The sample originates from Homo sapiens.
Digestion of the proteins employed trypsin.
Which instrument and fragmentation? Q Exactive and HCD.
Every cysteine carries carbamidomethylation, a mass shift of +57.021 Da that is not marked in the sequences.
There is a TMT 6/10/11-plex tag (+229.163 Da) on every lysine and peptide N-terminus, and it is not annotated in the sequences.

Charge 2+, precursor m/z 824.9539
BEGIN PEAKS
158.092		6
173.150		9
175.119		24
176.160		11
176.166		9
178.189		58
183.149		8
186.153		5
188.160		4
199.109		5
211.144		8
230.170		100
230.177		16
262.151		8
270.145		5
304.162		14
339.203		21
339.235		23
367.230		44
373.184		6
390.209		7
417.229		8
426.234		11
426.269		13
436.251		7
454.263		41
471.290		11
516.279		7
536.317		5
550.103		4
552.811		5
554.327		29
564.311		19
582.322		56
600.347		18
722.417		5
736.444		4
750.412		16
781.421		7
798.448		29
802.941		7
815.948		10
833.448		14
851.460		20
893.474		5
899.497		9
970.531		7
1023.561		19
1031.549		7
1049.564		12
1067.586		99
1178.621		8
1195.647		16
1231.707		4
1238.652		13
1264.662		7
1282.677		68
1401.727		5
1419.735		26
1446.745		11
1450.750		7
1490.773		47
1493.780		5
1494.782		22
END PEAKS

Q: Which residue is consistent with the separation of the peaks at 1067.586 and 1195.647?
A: It works out to 128.061, which fits glutamine (Q) (residue mass 128.059).

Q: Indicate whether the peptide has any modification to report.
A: The answer is no.

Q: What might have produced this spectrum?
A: HSQPATPTPLQSR, probability 99%

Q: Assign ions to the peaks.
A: 175.12 = y1, 262.15 = y2, 390.21 = y3, 600.35 = y5, 798.45 = y7, 899.50 = y8, 970.53 = y9, 1067.59 = y10, 1195.65 = y11, 1282.68 = y12, 367.23 = b1, 454.26 = b2, 582.32 = b3, 750.41 = b5, 851.46 = b6, 426.23 = b6²⁺, 1049.56 = b8, 158.09 = y1-NH3, 373.18 = y3-NH3, 781.42 = y7-NH3, 1178.62 = y11-NH3, 1264.66 = y12-H2O, 436.25 = b2-H2O, 564.31 = b3-H2O, 833.45 = b6-H2O, 417.23 = b6-H2O²⁺, 1031.55 = b8-H2O, 516.28 = b8-H2O²⁺, 339.24 = a1, 426.27 = a2, 554.33 = a3, 722.42 = a5, 815.95 = precursor-H2O²⁺, 183.15 = internal PL-CO, 199.11 = internal TP, 211.14 = internal PL, 270.15 = internal PAT, 339.20 = internal PLQ, 230.17 = cleaved tag

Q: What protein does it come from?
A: PDZ and LIM domain protein 7 (PDLIM7, Q9NR12), residues 246 to 258.

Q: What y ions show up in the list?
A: y1, y2, y3, y5, y7, y8, y9, y10, y11 and y12.